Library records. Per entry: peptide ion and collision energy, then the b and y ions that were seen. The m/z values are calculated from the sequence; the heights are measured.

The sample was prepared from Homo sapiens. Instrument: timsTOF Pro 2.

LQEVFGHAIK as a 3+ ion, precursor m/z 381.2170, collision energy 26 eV
mz 242.1499, i 60, annotation b2
mz 260.1969, i 53, annotation y2
mz 331.2340, i 98, annotation y3
mz 336.6950, i 75, annotation y6++
mz 371.1925, i 92, annotation b3
mz 468.2929, i 38, annotation y4
mz 525.3143, i 100, annotation y5
mz 672.3828, i 88, annotation y6
mz 771.4512, i 46, annotation y7
mz 900.4938, i 39, annotation y8

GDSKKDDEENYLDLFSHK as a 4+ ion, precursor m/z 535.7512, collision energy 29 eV
mz 284.1717, i 42, annotation y2
mz 371.2037, i 55, annotation y3
mz 430.2372, i 43, annotation y7++
mz 438.1907, i 11, annotation b8++
mz 518.2722, i 67, annotation y4
mz 559.7335, i 68, annotation b10++
mz 631.3046, i 22, annotation b6
mz 631.3562, i 33, annotation y5
mz 641.2651, i 38, annotation b11++
mz 697.8071, i 33, annotation b12++
mz 746.3315, i 27, annotation b7
mz 746.3832, i 100, annotation y6
mz 755.3206, i 42, annotation b13++
mz 755.3464, i 43, annotation y12++
mz 859.4672, i 43, annotation y7
mz 1004.4167, i 30, annotation b9
mz 1118.4596, i 14, annotation b10

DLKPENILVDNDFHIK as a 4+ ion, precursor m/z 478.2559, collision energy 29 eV
mz 397.2558, i 62, annotation y3
mz 444.7141, i 84, annotation y7++
mz 494.2484, i 77, annotation y8++
mz 544.3242, i 71, annotation y4
mz 583.3086, i 95, annotation b5
mz 607.3324, i 94, annotation y10++
mz 697.3515, i 100, annotation b6
mz 773.3940, i 30, annotation y6
mz 777.4016, i 6, annotation y13++
mz 810.4356, i 43, annotation b7
mz 888.4210, i 36, annotation y7

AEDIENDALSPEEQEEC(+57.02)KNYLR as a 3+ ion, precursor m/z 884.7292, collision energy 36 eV
mz 316.1139, i 100, annotation b3
mz 427.2211, i 9, annotation y6++
mz 429.1980, i 25, annotation b4
mz 451.2664, i 42, annotation y3
mz 558.2406, i 70, annotation b5
mz 672.2835, i 3, annotation b6
mz 684.8143, i 30, annotation y10++
mz 749.3356, i 37, annotation y11++
mz 787.3104, i 24, annotation b7
mz 797.8619, i 38, annotation y12++
mz 841.3779, i 33, annotation y13++
mz 853.4349, i 29, annotation y6
mz 858.3476, i 41, annotation b8
mz 897.9200, i 35, annotation y14++
mz 933.4385, i 41, annotation y15++
mz 971.4316, i 17, annotation b9
mz 982.4775, i 11, annotation y7
mz 990.9520, i 30, annotation y16++
mz 1047.9735, i 32, annotation y17++
mz 1058.4636, i 16, annotation b10
mz 1111.5200, i 25, annotation y8
mz 1112.4948, i 33, annotation y18++
mz 1169.0367, i 38, annotation y19++
mz 1226.5503, i 52, annotation y20++

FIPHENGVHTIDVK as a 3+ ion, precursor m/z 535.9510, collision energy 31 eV
mz 246.1812, i 58, annotation y2
mz 261.1598, i 26, annotation b2
mz 474.2922, i 18, annotation y4
mz 491.7694, i 35, annotation y9++
mz 495.2714, i 18, annotation b4
mz 516.2565, i 46, annotation b9++
mz 575.3399, i 30, annotation y5
mz 623.3224, i 29, annotation b11++
mz 624.8202, i 38, annotation y11++
mz 673.3466, i 100, annotation y12++
mz 712.3988, i 19, annotation y6
mz 729.8886, i 36, annotation y13++
mz 730.3701, i 34, annotation b13++
mz 795.3784, i 24, annotation b7
mz 811.4672, i 17, annotation y7
mz 868.4887, i 24, annotation y8
mz 894.4468, i 22, annotation b8
mz 982.5316, i 14, annotation y9
mz 1031.5057, i 19, annotation b9
mz 1111.5742, i 35, annotation y10

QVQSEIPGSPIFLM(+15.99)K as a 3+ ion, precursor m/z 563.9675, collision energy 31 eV
mz 294.1482, i 89, annotation y2
mz 382.7224, i 62, annotation y6++
mz 407.2323, i 69, annotation y3
mz 443.2249, i 78, annotation b4
mz 503.2755, i 100, annotation y9++
mz 554.3007, i 52, annotation y4
mz 572.2675, i 62, annotation b5
mz 667.3848, i 49, annotation y5
mz 685.3515, i 81, annotation b6
mz 764.4375, i 57, annotation y6
mz 839.4258, i 60, annotation b8
mz 908.4910, i 54, annotation y8
mz 926.4578, i 55, annotation b9
mz 1005.5438, i 49, annotation y9